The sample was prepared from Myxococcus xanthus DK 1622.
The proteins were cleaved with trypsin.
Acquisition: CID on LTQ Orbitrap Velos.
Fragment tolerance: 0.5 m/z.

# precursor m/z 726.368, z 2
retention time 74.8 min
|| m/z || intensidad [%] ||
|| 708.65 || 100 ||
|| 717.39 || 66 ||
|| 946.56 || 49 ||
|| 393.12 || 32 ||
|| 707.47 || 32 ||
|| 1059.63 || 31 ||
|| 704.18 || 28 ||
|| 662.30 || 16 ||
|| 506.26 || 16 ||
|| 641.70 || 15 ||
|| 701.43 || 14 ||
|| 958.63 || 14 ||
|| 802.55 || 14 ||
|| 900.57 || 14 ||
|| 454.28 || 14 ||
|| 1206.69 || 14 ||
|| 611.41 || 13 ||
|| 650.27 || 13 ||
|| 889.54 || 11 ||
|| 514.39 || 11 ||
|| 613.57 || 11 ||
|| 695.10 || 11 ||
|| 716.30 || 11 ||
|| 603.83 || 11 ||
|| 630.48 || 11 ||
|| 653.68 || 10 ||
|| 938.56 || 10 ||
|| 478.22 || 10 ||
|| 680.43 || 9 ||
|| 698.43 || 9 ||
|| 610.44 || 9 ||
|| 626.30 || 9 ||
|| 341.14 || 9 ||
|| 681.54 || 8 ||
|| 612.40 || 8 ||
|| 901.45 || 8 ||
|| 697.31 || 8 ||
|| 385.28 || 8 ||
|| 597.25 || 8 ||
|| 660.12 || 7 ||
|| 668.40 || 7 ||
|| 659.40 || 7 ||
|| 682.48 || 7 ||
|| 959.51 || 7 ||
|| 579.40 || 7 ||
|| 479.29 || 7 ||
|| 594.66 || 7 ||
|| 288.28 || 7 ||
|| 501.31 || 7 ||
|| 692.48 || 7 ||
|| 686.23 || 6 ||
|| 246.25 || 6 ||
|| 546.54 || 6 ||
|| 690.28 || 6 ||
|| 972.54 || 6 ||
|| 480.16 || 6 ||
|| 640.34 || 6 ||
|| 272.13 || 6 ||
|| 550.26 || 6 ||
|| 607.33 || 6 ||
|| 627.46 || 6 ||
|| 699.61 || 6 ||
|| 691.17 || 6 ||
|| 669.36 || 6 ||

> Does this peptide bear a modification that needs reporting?
No, there is none to report.

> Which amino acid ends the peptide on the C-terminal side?
Arginine, written R.

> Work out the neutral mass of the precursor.
It is 1450.721 Da, since (m/z − 1.00728) × 2 gives that value.

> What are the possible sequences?
NMFLGSTAENVIR
Conf.: 99%

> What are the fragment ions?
{"b2+": 246.25, "y2+": 288.28, "b3+": 393.12, "a4+": 478.22, "y4+": 501.31, "b4+": 506.26, "y11++": 603.83, "y5+": 630.48, "b6+": 650.27, "y6+": 701.43, "p-H2O++": 717.39, "y7+": 802.55, "y8+": 889.54, "y9+": 946.56, "y10+": 1059.63, "y11+": 1206.69}

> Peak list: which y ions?
y2, y4, y5, y6, y7, y8, y9, y10 and y11.